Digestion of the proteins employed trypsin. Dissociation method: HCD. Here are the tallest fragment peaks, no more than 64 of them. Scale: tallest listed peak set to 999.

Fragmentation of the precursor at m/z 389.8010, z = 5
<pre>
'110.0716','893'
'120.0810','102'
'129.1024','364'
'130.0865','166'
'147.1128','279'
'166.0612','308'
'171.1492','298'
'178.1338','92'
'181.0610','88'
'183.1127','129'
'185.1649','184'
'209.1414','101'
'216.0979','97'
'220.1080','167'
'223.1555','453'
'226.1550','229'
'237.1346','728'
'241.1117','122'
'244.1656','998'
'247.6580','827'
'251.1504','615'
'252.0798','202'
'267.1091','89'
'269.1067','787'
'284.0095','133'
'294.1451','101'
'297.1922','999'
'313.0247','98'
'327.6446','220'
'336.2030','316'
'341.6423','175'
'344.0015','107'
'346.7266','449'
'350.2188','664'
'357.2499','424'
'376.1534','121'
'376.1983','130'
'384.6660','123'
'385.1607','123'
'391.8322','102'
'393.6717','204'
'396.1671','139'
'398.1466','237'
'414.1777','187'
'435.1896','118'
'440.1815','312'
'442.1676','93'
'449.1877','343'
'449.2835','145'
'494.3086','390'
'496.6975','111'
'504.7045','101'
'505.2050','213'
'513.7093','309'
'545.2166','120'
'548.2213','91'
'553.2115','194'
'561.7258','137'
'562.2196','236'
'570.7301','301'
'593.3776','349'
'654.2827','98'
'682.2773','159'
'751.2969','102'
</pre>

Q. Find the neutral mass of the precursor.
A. 1943.969 Da, from (m/z − 1.00728) × 5.

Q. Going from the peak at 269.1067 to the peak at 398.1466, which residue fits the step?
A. For a gap of 129.0399, the match is glutamate (E), with residue mass 129.0426.

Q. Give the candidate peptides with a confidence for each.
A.
1. MHEFHSQENLVVHIPK [firm]

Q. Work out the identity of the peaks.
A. [(110.0716, "H immonium"), (120.0810, "F immonium"), (129.1024, "y1-H2O"), (130.0865, "y1-NH3"), (147.1128, "y1"), (209.1414, "internal VH-CO"), (216.0979, "internal SQ"), (223.1555, "internal HI-CO"), (226.1550, "y2-H2O"), (237.1346, "internal VH"), (241.1117, "a2"), (244.1656, "y2"), (247.6580, "y4^2"), (251.1504, "internal HI"), (267.1091, "internal HE"), (269.1067, "b2"), (297.1922, "y5^2"), (336.2030, "internal VVH"), (341.6423, "b5^2"), (346.7266, "y6^2"), (350.2188, "internal VHI"), (357.2499, "y3"), (376.1534, "b6-H2O^2"), (385.1607, "b6^2"), (396.1671, "internal HEF-H2O"), (398.1466, "b3"), (414.1777, "internal HEF"), (440.1815, "b7-H2O^2"), (449.1877, "b7^2"), (494.3086, "y4"), (504.7045, "b8-H2O^2"), (513.7093, "b8^2"), (545.2166, "b4"), (561.7258, "b9-H2O^2"), (562.2196, "b9-NH3^2"), (570.7301, "b9^2"), (593.3776, "y5"), (654.2827, "a5"), (682.2773, "b5"), (751.2969, "b6-H2O")]